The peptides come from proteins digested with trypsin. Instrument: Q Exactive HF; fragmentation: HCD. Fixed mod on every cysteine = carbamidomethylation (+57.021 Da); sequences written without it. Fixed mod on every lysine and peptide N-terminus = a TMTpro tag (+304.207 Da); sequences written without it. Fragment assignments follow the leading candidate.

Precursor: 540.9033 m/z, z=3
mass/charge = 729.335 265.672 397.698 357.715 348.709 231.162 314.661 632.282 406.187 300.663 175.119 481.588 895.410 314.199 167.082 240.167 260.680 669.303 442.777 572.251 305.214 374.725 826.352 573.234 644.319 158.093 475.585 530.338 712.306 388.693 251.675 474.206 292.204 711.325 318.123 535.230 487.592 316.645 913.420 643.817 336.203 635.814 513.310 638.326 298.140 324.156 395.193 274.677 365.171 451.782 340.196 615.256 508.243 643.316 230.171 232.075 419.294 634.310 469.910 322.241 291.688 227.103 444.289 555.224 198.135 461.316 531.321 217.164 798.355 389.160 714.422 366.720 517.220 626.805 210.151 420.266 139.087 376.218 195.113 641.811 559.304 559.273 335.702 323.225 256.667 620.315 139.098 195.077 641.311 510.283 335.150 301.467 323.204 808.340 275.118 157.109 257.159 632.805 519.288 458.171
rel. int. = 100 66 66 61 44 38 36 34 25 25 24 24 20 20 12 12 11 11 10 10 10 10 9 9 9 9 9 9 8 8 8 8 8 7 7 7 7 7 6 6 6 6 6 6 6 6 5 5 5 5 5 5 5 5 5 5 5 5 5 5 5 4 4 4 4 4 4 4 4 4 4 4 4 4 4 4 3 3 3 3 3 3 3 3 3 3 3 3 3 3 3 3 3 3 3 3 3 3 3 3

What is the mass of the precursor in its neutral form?
With 1.00728 as the proton mass, (m/z − 1.00728) × 3 = 1619.688 Da.

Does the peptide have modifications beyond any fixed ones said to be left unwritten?
Yes. What should be reported: phosphorylation on S2 and phosphorylation on S4.

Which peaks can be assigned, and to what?
- 157.109: y1-H2O
- 158.093: y1-NH3
- 175.119: y1
- 195.113: PP internal
- 227.103: PE internal
- 231.162: b1^2+
- 232.075: AC internal
- 265.672: b2-H3PO4^2+
- 298.140: PEA internal
- 305.214: tag ion
- 314.199: b3-H3PO4^2+
- 314.661: b2^2+
- 316.645: y5^2+
- 318.123: y2-NH3
- 324.156: PPE internal
- 335.150: y2
- 365.171: y6^2+
- 389.160: y3-NH3
- 395.193: PPEA internal
- 397.698: b4-H3PO4^2+
- 406.187: y3
- 458.171: PEAC internal
- 461.316: b1
- 508.243: p-H3PO4^3+
- 517.220: y4-H2O
- 530.338: b2-H3PO4
- 535.230: y4
- 555.224: PPEAC internal
- 559.273: b7-H3PO4^2+
- 615.256: y5-NH3
- 632.282: y5
- 711.325: y6-H2O
- 712.306: y6-NH3
- 729.335: y6
- 798.355: y7-H3PO4
- 895.410: y8-H3PO4

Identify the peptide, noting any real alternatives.
RS(ph)PS(ph)PPEACR 0.99

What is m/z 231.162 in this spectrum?
Ion: b1^2+. m/z: 231.162. Corresponds to the first residue (R), charge 2+.

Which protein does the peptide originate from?
Interferon regulatory factor 8 (Irf8, P23611), residues 161 to 170.

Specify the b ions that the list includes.
b1 and b2.